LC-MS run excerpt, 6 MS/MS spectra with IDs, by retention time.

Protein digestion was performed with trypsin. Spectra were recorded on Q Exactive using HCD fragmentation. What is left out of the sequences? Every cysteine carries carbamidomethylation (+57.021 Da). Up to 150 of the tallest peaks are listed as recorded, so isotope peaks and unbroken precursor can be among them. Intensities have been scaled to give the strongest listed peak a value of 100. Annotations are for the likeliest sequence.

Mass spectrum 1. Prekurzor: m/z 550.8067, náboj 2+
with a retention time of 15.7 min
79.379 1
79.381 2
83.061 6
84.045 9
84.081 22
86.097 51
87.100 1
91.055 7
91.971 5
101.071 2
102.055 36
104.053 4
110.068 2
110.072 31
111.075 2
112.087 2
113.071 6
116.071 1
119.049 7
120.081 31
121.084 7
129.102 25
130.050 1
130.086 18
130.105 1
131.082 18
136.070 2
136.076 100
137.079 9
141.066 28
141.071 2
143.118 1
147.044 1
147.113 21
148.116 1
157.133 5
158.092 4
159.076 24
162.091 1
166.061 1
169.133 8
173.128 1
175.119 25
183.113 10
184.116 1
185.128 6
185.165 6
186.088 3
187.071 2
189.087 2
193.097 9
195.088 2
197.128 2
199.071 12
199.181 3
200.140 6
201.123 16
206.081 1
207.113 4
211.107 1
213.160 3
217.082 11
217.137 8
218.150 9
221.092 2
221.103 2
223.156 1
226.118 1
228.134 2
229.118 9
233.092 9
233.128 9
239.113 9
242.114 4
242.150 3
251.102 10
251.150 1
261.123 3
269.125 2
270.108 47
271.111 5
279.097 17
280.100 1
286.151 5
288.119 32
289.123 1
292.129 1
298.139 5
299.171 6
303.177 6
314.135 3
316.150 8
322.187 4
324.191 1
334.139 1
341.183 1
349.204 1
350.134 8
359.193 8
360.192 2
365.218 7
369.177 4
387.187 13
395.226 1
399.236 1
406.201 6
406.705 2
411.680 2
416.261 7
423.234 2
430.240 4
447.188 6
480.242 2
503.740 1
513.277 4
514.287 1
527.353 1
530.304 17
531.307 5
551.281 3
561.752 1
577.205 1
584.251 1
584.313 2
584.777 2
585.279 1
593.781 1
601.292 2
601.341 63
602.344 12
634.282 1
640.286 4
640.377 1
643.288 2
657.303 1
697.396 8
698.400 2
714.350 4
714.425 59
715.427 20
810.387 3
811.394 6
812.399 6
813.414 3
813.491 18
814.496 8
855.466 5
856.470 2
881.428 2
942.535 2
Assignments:
* 84.05 = immonium E-H2O
* 86.10 = immonium L/I
* 87.10 = immonium L/I M+1
* 101.07 = immonium Q
* 102.06 = immonium E
* 112.09 = immonium R-NH3
* 131.08 = a2+
* 141.07 = b2-H2O+
* 157.13 = internal IA-CO
* 158.09 = y1-NH3+
* 159.08 = b2+
* 175.12 = y1+
* 185.13 = internal IA
* 185.17 = internal VI-CO
* 186.09 = internal AN
* 189.09 = internal SE-CO
* 199.07 = internal SE-H2O
* 200.14 = internal NL-CO
* 201.12 = internal EV-CO
* 211.11 = internal EV-H2O
* 213.16 = internal VI
* 217.08 = internal SE
* 228.13 = internal NL
* 229.12 = internal EV
* 242.15 = internal LQ
* 270.11 = b3-H2O+
* 271.11 = b3-H2O+ M+1
* 286.15 = y2-NH3+
* 288.12 = b3+
* 289.12 = b3+ M+1
* 298.14 = internal SEV-H2O
* 299.17 = internal IAN
* 303.18 = y2+
* 316.15 = internal SEV
* 349.20 = y6-NH3++
* 359.19 = a4+
* 369.18 = b4-H2O+
* 387.19 = b4+
* 399.24 = y3-NH3+
* 416.26 = y3+
* 513.28 = y4-NH3+
* 530.30 = y4+
* 531.31 = y4+ M+1
* 584.31 = y5-NH3+
* 601.34 = y5+
* 602.34 = y5+ M+1
* 697.40 = y6-NH3+
* 698.40 = y6-NH3+ M+1
* 714.43 = y6+
* 715.43 = y6+ M+1
* 813.49 = y7+
* 814.50 = y7+ M+1
* 942.54 = y8+
Ranking:
- ASEVIANLQR | 0.99
PTMs: none
Calculated monoisotopic mass: 1099.5986 Da
Bond coverage: 8 of 9

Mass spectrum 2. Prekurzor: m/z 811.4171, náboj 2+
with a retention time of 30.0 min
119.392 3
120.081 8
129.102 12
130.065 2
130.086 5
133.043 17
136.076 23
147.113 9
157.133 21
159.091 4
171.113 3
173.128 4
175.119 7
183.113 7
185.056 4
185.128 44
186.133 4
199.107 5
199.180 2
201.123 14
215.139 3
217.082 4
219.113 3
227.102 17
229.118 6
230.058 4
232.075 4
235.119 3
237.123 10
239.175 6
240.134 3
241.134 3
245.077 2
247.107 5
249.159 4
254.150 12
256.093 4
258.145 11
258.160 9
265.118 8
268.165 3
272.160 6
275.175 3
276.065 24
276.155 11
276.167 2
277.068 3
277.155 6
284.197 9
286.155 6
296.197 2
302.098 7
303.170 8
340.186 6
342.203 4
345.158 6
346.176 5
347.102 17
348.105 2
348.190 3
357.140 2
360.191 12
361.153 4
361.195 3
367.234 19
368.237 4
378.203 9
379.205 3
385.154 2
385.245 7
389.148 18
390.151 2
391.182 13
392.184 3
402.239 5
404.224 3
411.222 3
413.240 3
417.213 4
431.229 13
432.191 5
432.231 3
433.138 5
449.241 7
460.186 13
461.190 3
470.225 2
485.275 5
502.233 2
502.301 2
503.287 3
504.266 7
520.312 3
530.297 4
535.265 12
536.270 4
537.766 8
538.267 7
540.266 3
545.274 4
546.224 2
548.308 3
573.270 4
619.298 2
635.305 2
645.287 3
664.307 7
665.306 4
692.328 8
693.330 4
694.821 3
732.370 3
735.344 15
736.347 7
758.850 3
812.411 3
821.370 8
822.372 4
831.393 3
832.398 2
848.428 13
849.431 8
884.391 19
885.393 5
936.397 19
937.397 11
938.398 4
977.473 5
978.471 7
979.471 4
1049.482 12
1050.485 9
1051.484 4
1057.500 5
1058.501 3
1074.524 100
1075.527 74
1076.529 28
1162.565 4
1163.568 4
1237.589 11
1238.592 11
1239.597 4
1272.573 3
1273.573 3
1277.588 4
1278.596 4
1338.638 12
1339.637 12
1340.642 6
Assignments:
* 136.08 = immonium Y
* 157.13 = a2+
* 175.12 = y1+
* 185.13 = b2+
* 186.13 = b2+ M+1
* 254.15 = internal AVT-H2O
* 272.16 = internal AVT
* 276.17 = y2+
* 284.20 = b3+
* 340.19 = internal PEI
* 361.15 = internal MQT
* 367.23 = b4-H2O+
* 368.24 = b4-H2O+ M+1
* 385.25 = b4+
* 389.15 = internal EMQ
* 390.15 = internal EMQ M+1
* 404.22 = y3+
* 411.22 = internal PEIA
* 460.19 = internal AEMQ
* 461.19 = internal AEMQ M+1
* 520.31 = a5+
* 530.30 = b5-H2O+
* 535.27 = y4+
* 536.27 = y4+ M+1
* 537.77 = y9++
* 538.27 = y9++ M+1
* 540.27 = internal PEIAE
* 548.31 = b5+
* 619.30 = y10++
* 664.31 = y5+
* 665.31 = y5+ M+1
* 735.34 = y6+
* 736.35 = y6+ M+1
* 848.43 = y7+
* 849.43 = y7+ M+1
* 977.47 = y8+
* 1057.50 = y9-NH3+
* 1058.50 = y9-NH3+ M+1
* 1074.52 = y9+
* 1075.53 = y9+ M+1
* 1076.53 = y9+ M+2
* 1237.59 = y10+
* 1238.59 = y10+ M+1
* 1239.60 = y10+ M+2
* 1338.64 = y11+
* 1339.64 = y11+ M+1
* 1340.64 = y11+ M+2
Ranking:
- LAVTYPEIAEMQTR | 0.99
PTMs: none
Calculated monoisotopic mass: 1620.8181 Da
Bond coverage: 12 of 13

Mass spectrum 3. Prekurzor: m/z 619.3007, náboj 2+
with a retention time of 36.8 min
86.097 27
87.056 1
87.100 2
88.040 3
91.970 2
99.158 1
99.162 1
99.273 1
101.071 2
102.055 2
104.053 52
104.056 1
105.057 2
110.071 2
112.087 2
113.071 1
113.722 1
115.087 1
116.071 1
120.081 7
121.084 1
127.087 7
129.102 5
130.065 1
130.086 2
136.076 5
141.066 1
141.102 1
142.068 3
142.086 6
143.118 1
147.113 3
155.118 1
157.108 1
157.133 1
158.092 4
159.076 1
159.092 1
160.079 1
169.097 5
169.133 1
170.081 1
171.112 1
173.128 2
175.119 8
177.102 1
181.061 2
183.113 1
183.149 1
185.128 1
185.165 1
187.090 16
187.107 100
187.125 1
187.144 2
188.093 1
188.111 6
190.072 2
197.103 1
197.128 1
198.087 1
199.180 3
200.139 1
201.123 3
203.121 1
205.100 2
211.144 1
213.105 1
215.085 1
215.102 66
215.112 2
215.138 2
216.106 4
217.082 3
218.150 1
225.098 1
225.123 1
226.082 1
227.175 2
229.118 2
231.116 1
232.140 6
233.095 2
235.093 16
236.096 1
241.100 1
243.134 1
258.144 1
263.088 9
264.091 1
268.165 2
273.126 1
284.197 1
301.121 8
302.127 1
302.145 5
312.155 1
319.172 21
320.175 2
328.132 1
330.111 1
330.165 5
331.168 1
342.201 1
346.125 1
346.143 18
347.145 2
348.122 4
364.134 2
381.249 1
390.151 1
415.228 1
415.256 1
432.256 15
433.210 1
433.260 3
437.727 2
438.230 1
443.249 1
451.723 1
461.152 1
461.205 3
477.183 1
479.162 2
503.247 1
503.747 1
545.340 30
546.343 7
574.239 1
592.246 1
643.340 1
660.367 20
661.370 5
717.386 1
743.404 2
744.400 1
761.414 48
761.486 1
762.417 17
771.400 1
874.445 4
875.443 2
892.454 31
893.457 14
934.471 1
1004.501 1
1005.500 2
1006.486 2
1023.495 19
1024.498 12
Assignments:
* 86.10 = immonium L/I
* 87.10 = immonium L/I M+1
* 88.04 = a1+
* 104.05 = immonium M
* 105.06 = immonium M M+1
* 112.09 = immonium R-NH3
* 157.11 = y1-H2O+
* 158.09 = y1-NH3+
* 173.13 = internal IS-CO
* 175.12 = y1+
* 183.11 = internal IS-H2O
* 187.11 = a2+
* 199.18 = internal LI-CO
* 201.12 = internal IS
* 203.12 = internal VM-CO
* 205.10 = internal MT-CO
* 215.09 = internal MT-H2O
* 215.10 = b2+
* 215.11 = y2-NH3+
* 216.11 = b2+ M+1
* 217.08 = internal TD
* 227.18 = internal LI
* 229.12 = internal DL
* 231.12 = internal VM
* 232.14 = y2+
* 233.10 = internal MT
* 235.09 = internal MM-CO
* 236.10 = internal MM-CO M+1
* 258.14 = internal ISG
* 263.09 = internal MM
* 264.09 = internal MM M+1
* 302.15 = y3-NH3+
* 312.16 = internal TDL-H2O
* 319.17 = y3+
* 320.18 = y3+ M+1
* 328.13 = b3-H2O+
* 330.11 = internal MTD-H2O
* 330.17 = internal TDL
* 331.17 = internal TDL M+1
* 342.20 = internal DLI
* 346.13 = internal MMT-H2O
* 346.14 = b3+
* 347.15 = b3+ M+1
* 348.12 = internal MTD
* 364.13 = internal MMT
* 415.23 = y4-NH3+
* 432.26 = y4+
* 433.26 = y4+ M+1
* 437.73 = y8-H2O++
* 438.23 = y8-H2O++ M+1
* 443.25 = internal TDLI
* 461.21 = internal MTDL
* 477.18 = b4+
* 479.16 = internal MMTD
* 503.25 = y9-H2O++
* 503.75 = y9-H2O++ M+1
* 545.34 = y5+
* 546.34 = y5+ M+1
* 643.34 = y6-NH3+
* 660.37 = y6+
* 661.37 = y6+ M+1
* 743.40 = y7-H2O+
* 761.41 = y7+
* 762.42 = y7+ M+1
* 874.45 = y8-H2O+
* 875.44 = y8-H2O+ M+1
* 892.45 = y8+
* 893.46 = y8+ M+1
* 1023.50 = y9+
* 1024.50 = y9+ M+1
Ranking:
- DVMMTDLISGR | 0.99
PTMs: none
Calculated monoisotopic mass: 1236.5842 Da
Bond coverage: 9 of 10

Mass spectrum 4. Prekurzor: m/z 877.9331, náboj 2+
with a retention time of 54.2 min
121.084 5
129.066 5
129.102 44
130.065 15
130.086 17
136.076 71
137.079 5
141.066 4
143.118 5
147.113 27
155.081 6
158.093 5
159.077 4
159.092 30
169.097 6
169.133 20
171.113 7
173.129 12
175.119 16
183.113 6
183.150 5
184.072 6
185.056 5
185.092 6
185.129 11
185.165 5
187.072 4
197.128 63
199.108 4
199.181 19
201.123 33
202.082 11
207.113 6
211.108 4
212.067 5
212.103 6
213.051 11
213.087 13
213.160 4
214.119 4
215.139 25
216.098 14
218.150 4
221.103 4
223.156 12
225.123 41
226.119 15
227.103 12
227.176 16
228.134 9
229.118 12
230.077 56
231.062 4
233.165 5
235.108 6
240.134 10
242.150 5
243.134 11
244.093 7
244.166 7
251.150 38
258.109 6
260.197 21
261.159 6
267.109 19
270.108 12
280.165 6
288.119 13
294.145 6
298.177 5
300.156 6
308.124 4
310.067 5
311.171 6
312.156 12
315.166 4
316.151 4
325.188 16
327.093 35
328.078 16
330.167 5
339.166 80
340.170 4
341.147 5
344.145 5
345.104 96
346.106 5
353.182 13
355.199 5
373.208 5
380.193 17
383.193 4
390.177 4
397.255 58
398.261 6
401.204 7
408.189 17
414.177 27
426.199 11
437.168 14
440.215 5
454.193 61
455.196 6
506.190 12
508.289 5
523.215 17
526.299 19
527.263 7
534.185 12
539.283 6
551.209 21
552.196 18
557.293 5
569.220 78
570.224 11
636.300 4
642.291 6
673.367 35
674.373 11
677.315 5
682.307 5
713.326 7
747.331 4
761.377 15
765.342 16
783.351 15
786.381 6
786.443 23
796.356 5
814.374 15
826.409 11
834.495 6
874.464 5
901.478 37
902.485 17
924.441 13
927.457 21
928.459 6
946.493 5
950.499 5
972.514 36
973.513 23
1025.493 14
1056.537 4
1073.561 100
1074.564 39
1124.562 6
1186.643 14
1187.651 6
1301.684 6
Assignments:
* 129.10 = y1-H2O+
* 130.09 = y1-NH3+
* 147.11 = y1+
* 159.08 = internal AD-CO
* 187.07 = internal AD
* 197.13 = a2+
* 201.12 = internal DI-CO
* 202.08 = internal ND-CO
* 207.11 = b2-H2O+
* 215.14 = internal IT
* 223.16 = internal HL-CO
* 225.12 = b2+
* 228.13 = internal IN
* 229.12 = internal DI
* 230.08 = internal ND
* 231.06 = internal DD
* 233.17 = internal IF-CO
* 251.15 = internal HL
* 260.20 = y2+
* 261.16 = internal IF
* 267.11 = internal EH
* 270.11 = internal TAD-H2O
* 288.12 = internal TAD
* 300.16 = internal ADI
* 311.17 = a3+
* 312.16 = internal DIT-H2O
* 330.17 = internal DIT
* 339.17 = b3+
* 340.17 = b3+ M+1
* 344.15 = internal DDI
* 345.10 = internal NDD
* 346.11 = internal NDD M+1
* 380.19 = internal EHL
* 397.26 = y3+
* 398.26 = y3+ M+1
* 401.20 = internal DITA
* 414.18 = internal FEH
* 426.20 = a4+
* 437.17 = b4-NH3+
* 454.19 = b4+
* 455.20 = b4+ M+1
* 508.29 = y4-H2O+
* 526.30 = y4+
* 527.26 = internal IFEH
* 551.21 = b5-H2O+
* 552.20 = b5-NH3+
* 569.22 = b5+
* 570.22 = b5+ M+1
* 673.37 = y5+
* 674.37 = y5+ M+1
* 682.31 = b6+
* 765.34 = b7-H2O+
* 783.35 = b7+
* 786.44 = y6+
* 901.48 = y7+
* 902.49 = y7+ M+1
* 972.51 = y8+
* 973.51 = y8+ M+1
* 1056.54 = y9-NH3+
* 1073.56 = y9+
* 1074.56 = y9+ M+1
* 1186.64 = y10+
* 1187.65 = y10+ M+1
* 1301.68 = y11+
Ranking:
- (pyro)-QINDDITADIFEHLK | 0.99
PTMs: cyclisation to pyroglutamate on the N-terminus
Calculated monoisotopic mass: 1753.8523 Da
Bond coverage: 13 of 14

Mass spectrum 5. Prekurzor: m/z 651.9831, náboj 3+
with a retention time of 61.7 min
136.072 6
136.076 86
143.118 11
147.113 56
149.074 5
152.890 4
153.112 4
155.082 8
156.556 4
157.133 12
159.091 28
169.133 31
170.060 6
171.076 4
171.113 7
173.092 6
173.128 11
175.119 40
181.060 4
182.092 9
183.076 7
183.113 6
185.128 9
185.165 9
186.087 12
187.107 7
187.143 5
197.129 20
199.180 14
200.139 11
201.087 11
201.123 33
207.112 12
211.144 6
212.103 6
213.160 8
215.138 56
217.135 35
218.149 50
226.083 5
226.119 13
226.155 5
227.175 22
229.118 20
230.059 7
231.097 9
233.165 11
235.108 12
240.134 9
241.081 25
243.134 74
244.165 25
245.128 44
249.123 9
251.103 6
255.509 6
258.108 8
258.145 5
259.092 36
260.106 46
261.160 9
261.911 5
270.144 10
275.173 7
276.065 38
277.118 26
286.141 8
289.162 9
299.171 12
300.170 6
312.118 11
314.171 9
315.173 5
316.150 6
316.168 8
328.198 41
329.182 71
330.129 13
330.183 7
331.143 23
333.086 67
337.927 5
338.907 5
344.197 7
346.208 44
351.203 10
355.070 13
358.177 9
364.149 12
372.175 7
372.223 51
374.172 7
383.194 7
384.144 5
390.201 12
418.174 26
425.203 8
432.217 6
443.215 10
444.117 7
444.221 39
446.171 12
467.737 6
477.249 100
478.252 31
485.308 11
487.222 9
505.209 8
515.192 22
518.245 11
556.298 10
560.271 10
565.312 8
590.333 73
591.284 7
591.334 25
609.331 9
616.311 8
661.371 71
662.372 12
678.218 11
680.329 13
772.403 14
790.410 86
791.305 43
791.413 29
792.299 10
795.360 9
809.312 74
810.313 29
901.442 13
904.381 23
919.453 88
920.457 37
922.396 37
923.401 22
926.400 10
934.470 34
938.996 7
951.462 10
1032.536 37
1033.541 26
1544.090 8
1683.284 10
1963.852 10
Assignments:
* 143.12 = internal GL-CO
* 147.11 = y1+
* 157.13 = internal AL-CO
* 171.11 = internal GL
* 173.09 = internal EA-CO
* 183.08 = internal EA-H2O
* 185.13 = internal AL
* 199.18 = internal IL-CO
* 200.14 = y2-H2O+
* 201.09 = internal EA
* 201.12 = y2-NH3+
* 207.11 = internal SF-CO
* 215.14 = internal EI-CO
* 218.15 = y2+
* 227.18 = internal IL
* 231.10 = internal EE-CO
* 235.11 = internal SF
* 240.13 = internal GLS-H2O
* 241.08 = internal EE-H2O
* 243.13 = internal EI
* 249.12 = internal FE-CO
* 258.15 = internal GLS
* 259.09 = internal EE
* 260.11 = internal MQ
* 276.07 = b2+
* 277.12 = internal FE
* 286.14 = internal DGL
* 312.12 = internal EEA-H2O
* 314.17 = internal EAL
* 316.17 = internal ALM
* 328.20 = y3-H2O+
* 329.18 = y3-NH3+
* 330.13 = internal EEA
* 330.18 = y3-NH3+ M+1
* 331.14 = internal MQA
* 333.09 = b3+
* 346.21 = y3+
* 364.15 = internal SFE
* 372.18 = internal LEE
* 390.20 = internal FEI
* 418.17 = a4+
* 443.22 = internal LEEA
* 446.17 = b4+
* 477.25 = y4+
* 478.25 = y4+ M+1
* 515.19 = b5-H2O+
* 590.33 = y5+
* 591.33 = y5+ M+1
* 661.37 = y6+
* 662.37 = y6+ M+1
* 772.40 = y7-H2O+
* 790.41 = y7+
* 791.31 = b7-H2O+
* 791.41 = y7+ M+1
* 809.31 = b7+
* 810.31 = b7+ M+1
* 901.44 = y8-H2O+
* 904.38 = b8-H2O+
* 919.45 = y8+
* 920.46 = y8+ M+1
* 922.40 = b8+
* 923.40 = b8+ M+1
* 1032.54 = y9+
* 1033.54 = y9+ M+1
Ranking:
- CDGLSFEILEEALMQAK | 0.99
PTMs: only the fixed ones
Calculated monoisotopic mass: 1952.9224 Da
Bond coverage: 13 of 16

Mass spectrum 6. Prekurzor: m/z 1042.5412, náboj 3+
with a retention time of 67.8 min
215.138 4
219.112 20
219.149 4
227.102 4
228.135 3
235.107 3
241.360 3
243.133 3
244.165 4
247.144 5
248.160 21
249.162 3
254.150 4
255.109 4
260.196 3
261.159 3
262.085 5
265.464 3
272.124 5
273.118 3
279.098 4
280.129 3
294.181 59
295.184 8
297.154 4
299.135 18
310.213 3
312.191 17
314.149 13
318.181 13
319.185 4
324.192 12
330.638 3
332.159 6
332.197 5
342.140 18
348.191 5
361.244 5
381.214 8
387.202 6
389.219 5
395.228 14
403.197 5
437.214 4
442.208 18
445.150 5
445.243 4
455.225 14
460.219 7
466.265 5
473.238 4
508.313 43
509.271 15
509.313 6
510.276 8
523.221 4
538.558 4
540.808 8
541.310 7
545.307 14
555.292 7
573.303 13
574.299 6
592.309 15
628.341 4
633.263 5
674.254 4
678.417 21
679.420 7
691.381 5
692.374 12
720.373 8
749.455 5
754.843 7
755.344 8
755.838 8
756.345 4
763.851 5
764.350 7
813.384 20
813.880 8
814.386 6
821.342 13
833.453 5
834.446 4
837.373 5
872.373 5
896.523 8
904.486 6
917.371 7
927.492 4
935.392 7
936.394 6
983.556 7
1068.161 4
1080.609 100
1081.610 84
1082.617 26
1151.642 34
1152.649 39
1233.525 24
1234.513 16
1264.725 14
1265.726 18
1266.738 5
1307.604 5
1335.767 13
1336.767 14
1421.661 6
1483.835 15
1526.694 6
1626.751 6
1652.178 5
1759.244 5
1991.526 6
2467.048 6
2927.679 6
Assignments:
* 248.16 = y2+
* 249.16 = y2+ M+1
* 255.11 = b3-H2O+
* 273.12 = b3+
* 294.18 = internal PIT-H2O
* 295.18 = internal PIT-H2O M+1
* 299.14 = internal SNP
* 312.19 = internal PIT
* 314.15 = internal PSF-H2O
* 318.18 = internal VFA
* 319.19 = internal VFA M+1
* 332.16 = internal PSF
* 332.20 = internal FAI
* 342.14 = b4-H2O+
* 348.19 = internal TVF
* 361.24 = y3+
* 389.22 = internal FAGI
* 403.20 = internal APSF
* 445.24 = a5+
* 455.23 = b5-H2O+
* 460.22 = internal PSFAG
* 473.24 = b5+
* 508.31 = y4+
* 509.27 = internal PNSPI
* 509.31 = y4+ M+1
* 510.28 = internal PNSPI M+1
* 540.81 = y10++
* 541.31 = y10++ M+1
* 573.30 = internal PSFAGI
* 633.26 = b6+
* 678.42 = y6+
* 679.42 = y6+ M+1
* 749.46 = y7+
* 821.34 = b8+
* 896.52 = y8+
* 917.37 = b9-H2O+
* 935.39 = b9+
* 936.39 = b9+ M+1
* 983.56 = y9+
* 1080.61 = y10+
* 1081.61 = y10+ M+1
* 1082.62 = y10+ M+2
* 1151.64 = y11+
* 1152.65 = y11+ M+1
* 1233.53 = b12+
* 1264.73 = y12+
* 1265.73 = y12+ M+1
* 1266.74 = y12+ M+2
* 1335.77 = y13+
* 1336.77 = y13+ M+1
* 1526.69 = b15-H2O+
* 1626.75 = b16-NH3+
Ranking:
- NASSLCTSNPNSPITVFAIAPSFAGIFLTK | 0.99
PTMs: only the fixed ones
Calculated monoisotopic mass: 3124.5903 Da
Bond coverage: 17 of 29